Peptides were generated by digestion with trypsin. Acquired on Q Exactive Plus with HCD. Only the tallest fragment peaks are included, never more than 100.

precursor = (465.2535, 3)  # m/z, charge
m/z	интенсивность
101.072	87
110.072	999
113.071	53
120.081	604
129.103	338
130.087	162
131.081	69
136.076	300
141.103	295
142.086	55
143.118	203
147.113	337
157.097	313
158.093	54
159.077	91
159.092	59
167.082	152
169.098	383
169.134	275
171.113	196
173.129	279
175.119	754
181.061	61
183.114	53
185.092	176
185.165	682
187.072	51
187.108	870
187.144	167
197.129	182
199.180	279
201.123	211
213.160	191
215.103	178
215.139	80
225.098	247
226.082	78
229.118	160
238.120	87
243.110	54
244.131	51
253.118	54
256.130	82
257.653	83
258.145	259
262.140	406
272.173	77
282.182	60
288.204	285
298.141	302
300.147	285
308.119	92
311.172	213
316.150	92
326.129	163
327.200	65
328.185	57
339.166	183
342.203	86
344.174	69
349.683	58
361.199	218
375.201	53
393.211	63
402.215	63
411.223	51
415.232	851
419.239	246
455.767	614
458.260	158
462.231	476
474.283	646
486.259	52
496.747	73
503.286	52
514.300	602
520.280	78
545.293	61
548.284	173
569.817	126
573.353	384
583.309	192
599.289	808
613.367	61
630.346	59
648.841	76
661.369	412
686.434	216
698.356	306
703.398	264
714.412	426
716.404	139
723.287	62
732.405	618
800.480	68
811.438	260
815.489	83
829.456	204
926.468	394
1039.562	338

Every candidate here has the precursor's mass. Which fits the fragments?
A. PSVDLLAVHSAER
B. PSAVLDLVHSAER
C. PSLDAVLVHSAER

Best fit: B

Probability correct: 99%
Assigned peaks:
110.072 imm. H
157.097 a2
158.093 y1-NH3
167.082 b2-H2O
175.119 y1
185.092 b2
238.120 b3-H2O
256.130 b3
258.145 int(SAV)
300.147 y5²⁺
328.185 int(VLD)
342.203 int(LDL)
349.683 y6²⁺
375.201 y3
462.231 y4
520.280 y9²⁺
569.817 y10²⁺
583.309 b6
599.289 y5
648.841 y12²⁺
698.356 y6
811.438 y7
926.468 y8
1039.562 y9